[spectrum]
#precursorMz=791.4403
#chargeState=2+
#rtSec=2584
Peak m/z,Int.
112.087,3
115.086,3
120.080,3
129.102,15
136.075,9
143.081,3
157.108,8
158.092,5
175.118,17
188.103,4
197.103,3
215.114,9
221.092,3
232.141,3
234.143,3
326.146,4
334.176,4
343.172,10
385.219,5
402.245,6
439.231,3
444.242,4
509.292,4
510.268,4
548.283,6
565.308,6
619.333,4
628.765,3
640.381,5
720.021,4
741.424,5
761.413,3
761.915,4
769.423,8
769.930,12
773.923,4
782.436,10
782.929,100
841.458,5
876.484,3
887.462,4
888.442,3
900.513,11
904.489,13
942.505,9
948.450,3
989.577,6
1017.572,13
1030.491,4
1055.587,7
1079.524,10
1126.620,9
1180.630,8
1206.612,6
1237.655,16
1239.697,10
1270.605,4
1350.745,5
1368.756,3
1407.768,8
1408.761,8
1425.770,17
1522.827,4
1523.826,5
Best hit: RGEIALTYIYGIGR [firm, 99%]
PTMs: none; Molecular formula: C72H116N20O20; Theoretical neutral mass: 1580.8675 Da; Intensity explained: 75%; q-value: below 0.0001; Protein: Small ribosomal subunit protein uS13 (rpsM, A0A2M8TIW9); Protein positions: 15-28; Protein's organism: Prevotella intermedia; Observed mass: 1580.866 Da; Order not shown by the fragments: none
Peak annotations: {"y1": 175.118, "y2": 232.141, "y4": 402.245, "y5": 565.308, "y7": 841.458, "y8": 942.505, "y9": 1055.587, "y10": 1126.620, "y11": 1239.697, "y12": 1368.756, "y13": 1425.770, "b3": 343.172, "b6": 640.381, "b7": 741.424, "b8": 904.489, "b9": 1017.572, "b9^2+": 509.292, "b10": 1180.630, "b11": 1237.655, "b11^2+": 619.333, "b12": 1350.745, "b13": 1407.768, "y1-H2O": 157.108, "y1-NH3": 158.092, "y2-NH3": 215.114, "y4-NH3": 385.219, "y5-NH3": 548.283, "y13-NH3": 1408.761, "b2-NH3": 197.103, "b3-NH3": 326.146, "b4-NH3": 439.231, "b5-NH3": 510.268, "b8-NH3": 887.462, "a9": 989.577, "parent-H2O^2+": 782.436, "parent-NH3^2+": 782.929, "internal-YG": 221.092, "internal-IYG": 334.176, "immonium R-NH3": 112.087, "immonium Y": 136.075}

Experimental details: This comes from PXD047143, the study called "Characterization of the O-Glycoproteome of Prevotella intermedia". Organism of origin: Prevotella intermedia ATCC 25611 = DSM 20706. Digestion protease: trypsin. For these measurements the instrument was Orbitrap Fusion Lumos.